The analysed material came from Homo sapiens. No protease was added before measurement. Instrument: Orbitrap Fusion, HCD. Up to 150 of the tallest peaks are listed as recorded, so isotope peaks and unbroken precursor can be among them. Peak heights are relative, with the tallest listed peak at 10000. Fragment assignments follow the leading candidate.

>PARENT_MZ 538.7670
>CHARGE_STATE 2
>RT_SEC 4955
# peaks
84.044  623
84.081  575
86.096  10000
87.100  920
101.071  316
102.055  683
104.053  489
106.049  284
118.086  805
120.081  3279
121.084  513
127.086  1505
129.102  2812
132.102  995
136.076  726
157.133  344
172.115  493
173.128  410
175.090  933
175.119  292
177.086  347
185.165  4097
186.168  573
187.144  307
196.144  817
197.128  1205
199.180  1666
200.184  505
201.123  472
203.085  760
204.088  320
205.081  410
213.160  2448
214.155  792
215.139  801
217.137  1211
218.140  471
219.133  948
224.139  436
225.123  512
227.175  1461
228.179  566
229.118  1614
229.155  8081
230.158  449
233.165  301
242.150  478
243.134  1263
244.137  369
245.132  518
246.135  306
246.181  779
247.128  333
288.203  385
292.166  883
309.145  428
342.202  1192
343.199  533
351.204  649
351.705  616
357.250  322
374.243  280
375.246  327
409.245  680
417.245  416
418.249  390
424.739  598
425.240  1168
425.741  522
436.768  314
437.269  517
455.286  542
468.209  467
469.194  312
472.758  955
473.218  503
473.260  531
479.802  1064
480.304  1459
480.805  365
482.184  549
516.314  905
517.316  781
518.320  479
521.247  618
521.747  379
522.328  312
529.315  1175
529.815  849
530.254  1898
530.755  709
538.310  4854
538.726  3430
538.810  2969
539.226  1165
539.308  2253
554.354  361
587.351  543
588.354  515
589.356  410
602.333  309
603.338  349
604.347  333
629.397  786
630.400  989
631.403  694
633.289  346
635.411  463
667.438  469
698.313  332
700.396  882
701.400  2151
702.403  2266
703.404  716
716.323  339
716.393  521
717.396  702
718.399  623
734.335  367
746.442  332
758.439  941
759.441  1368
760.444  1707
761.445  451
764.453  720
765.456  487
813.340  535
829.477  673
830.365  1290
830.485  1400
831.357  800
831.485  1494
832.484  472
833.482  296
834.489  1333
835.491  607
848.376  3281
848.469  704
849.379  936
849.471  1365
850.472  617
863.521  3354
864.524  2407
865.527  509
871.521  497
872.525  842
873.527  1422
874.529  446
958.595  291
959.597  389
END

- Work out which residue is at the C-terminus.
  It is leucine or isoleucine (L/I).

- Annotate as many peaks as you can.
  84.04 immonium E-H2O
86.10 immonium L/I
87.10 immonium L/I isotope
101.07 a1
102.06 immonium E
120.08 immonium F
121.08 immonium F isotope
132.10 y1
214.16 a2
224.14 b2-H2O
225.12 b2-NH3
229.16 y2
230.16 y2 isotope
242.15 b2
343.20 y3
468.21 b4-H2O
469.19 b4-NH3
530.25 precursor-NH3 2+
530.76 precursor-NH3 2+ isotope
633.29 b5
716.32 b6-H2O
734.34 b6
830.37 b7-H2O
831.36 b7-NH3
848.38 b7
849.38 b7 isotope

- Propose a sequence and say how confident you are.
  {"QLEDFTNPL": "very strong, 99%"}
Looks chimeric with: VIVELIYKV/2 at m/z 538.34, with y1 118.09, b2 213.16, y2 246.18, y3 409.25, y4 522.33, b5 554.35, y5 635.41, b6 667.44, y6 764.45, y7 863.52, b8 958.60